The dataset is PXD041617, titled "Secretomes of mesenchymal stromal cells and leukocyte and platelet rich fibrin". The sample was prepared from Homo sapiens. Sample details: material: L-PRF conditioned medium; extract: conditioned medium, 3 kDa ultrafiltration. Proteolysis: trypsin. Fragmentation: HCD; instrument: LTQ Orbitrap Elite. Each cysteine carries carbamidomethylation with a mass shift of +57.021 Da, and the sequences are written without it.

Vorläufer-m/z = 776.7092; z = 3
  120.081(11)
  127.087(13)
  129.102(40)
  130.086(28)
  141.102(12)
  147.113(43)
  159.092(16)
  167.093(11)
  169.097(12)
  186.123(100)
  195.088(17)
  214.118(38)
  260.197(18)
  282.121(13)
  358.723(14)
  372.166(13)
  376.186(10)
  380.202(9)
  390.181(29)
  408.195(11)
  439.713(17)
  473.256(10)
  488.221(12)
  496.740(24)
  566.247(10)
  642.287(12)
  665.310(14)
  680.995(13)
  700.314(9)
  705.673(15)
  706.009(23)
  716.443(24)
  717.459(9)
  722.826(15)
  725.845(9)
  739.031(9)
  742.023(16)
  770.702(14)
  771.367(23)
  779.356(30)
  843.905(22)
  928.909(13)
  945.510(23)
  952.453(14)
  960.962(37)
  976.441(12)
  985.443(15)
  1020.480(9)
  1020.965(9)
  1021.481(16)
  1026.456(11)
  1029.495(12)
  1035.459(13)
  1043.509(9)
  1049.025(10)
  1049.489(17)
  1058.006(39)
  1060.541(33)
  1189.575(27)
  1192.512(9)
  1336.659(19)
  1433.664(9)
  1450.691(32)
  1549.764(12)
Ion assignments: 147.113 = y1 +K | 260.197 = y2 +L | 716.443 = y6 | 358.723 = y6^2+ | 945.510 = y8 +ND | 473.256 = y8^2+ | 1060.541 = y9 +D | 1189.575 = y10 +E | 1336.659 = y11 +F | 1450.691 = y12 +N | 725.845 = y12^2+ | 1549.764 = y13 +V | 843.905 = y14^2+ +H | 960.962 = y16^2+ +SF | 1029.495 = y17^2+ +H | 1058.006 = y18^2+ +G | 705.673 = y18^3+ | 214.118 = b2 +NV | 408.195 = b4 +GH | 642.287 = b6 +SF | 779.356 = b7 +H | 390.181 = b7^2+ | 439.713 = b8^2+ +V | 496.740 = b9^2+ +N | 985.443 = b17^2+ | 129.102 = y1-18 | 130.086 = y1-17 | 1043.509 = y9-17 | 1433.664 = y12-17 | 952.453 = y16-17^2+ | 1020.480 = y17-18^2+ | 1020.965 = y17-17^2+ | 1049.489 = y18-17^2+ | 488.221 = b9-17^2+ | 976.441 = b17-18^2+ | 1026.456 = b18-17^2+ | 186.123 = a2 | 380.202 = a4 | 770.702 = precursor-18^3+ | 167.093 = int GH-28 | 195.088 = int GH | 282.121 = int GHS | 372.166 = int HSF | 120.081 = immonium F | 706.009 = y18^3+ isotope
Top candidate: NVGHSFHVNFEDNDNRSVLK (firm, 99%)
PTMs: none | Formula: C100H150N32O33 | Calculated mass: 2327.1043 Da | Precursor error: +0.6 ppm | Share of listed intensity explained: 80% | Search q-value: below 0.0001 | Precursor neutral mass: 2327.106 Da | Specificity: one end was not made by the enzyme | Order taken from the database: N1-V2, S5-F6, N13-D14, N15-S17